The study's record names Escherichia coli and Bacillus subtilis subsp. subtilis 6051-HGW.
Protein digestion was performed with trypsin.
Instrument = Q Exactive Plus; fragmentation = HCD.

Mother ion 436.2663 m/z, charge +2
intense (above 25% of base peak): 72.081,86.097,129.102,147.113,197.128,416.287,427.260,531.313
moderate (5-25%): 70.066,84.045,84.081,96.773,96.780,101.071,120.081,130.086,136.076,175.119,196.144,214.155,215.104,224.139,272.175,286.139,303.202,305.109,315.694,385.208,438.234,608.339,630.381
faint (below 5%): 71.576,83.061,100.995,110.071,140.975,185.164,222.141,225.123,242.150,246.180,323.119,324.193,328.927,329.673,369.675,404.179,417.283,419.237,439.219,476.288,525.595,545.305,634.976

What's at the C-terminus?
Lysine (K)

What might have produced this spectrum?
QLVDLGVK [firm, 99%]

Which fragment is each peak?
72.081: Imm-V, 84.045: Imm-Q-17, 84.081: Imm-K-17, 86.097: Imm-L/I, 101.071: a1, 129.102: y1-18, 130.086: y1-17, 147.113: y1, 214.155: a2, 215.104: int. VD, 224.139: b2-18, 225.123: b2-17, 242.150: b2, 246.180: y2, 286.139: int. DLG, 303.202: y3, 315.694: y6^2, 324.193: b3-17, 385.208: int. VDLG, 416.287: y4, 427.260: prec-18^2, 438.234: b4-18, 439.219: b4-17, 531.313: y5, 608.339: b6-18, 630.381: y6